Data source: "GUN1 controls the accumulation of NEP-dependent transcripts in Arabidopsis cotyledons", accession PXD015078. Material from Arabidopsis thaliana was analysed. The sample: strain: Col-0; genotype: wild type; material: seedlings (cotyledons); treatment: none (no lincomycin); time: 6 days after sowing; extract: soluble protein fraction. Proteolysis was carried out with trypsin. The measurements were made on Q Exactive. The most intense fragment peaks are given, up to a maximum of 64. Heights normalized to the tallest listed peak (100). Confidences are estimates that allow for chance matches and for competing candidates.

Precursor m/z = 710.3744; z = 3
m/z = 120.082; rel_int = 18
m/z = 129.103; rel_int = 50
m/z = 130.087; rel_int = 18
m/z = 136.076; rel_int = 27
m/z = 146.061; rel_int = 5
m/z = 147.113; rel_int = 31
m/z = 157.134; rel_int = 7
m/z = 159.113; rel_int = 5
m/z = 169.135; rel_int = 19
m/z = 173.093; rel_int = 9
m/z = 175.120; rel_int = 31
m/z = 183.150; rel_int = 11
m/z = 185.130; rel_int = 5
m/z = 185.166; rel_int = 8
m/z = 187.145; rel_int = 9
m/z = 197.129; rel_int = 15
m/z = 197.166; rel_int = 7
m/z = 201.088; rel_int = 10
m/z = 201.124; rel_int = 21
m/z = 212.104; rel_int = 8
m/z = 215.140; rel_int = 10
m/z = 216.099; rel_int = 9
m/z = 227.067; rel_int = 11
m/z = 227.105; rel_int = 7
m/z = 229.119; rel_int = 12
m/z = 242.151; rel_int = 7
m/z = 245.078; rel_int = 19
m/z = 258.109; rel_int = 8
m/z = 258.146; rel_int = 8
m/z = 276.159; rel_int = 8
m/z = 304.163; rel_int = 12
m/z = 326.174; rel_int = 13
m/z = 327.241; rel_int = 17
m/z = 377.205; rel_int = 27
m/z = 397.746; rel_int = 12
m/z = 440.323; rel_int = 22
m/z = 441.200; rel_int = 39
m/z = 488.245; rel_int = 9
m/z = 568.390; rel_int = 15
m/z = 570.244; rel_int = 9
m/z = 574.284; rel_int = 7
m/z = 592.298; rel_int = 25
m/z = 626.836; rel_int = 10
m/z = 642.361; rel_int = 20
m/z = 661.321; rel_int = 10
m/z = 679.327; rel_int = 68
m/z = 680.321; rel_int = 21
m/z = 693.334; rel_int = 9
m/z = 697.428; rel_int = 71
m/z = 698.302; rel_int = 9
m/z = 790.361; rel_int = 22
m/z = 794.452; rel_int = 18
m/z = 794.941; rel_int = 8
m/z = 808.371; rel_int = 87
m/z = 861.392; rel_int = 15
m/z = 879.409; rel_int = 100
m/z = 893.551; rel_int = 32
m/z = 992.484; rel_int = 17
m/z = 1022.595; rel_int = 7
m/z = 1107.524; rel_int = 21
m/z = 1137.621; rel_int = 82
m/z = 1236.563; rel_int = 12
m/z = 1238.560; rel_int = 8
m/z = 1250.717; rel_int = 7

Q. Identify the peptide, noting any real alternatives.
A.
- KVVIQEPVEDLAESSQTEK, 0.99

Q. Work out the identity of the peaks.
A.
  129.10 y1-H2O
  130.09 y1-NH3
  147.11 y1
  157.13 LA-CO internal
  169.14 PV-CO internal
  173.09 AE-CO internal
  185.13 LA internal
  197.13 PV internal
  201.09 AE internal
  201.12 VE-CO internal
  216.10 SQ internal
  227.07 ED-H2O internal
  227.11 EP internal
  229.12 VE internal
  242.15 IQ internal
  245.08 ED internal
  258.11 QE internal
  258.15 y2-H2O
  276.16 y2
  326.17 EPV internal
  327.24 b3
  377.21 y3
  397.75 b7^2
  440.32 b4
  441.20 PVED internal
  568.39 b5
  574.28 y5-H2O
  592.30 y5
  661.32 y6-H2O
  679.33 y6
  697.43 b6
  790.36 y7-H2O
  808.37 y7
  861.39 y8-H2O
  879.41 y8
  893.55 b8
  992.48 y9
  1022.60 b9
  1107.52 y10
  1137.62 b10
  1236.56 y11
  1250.72 b11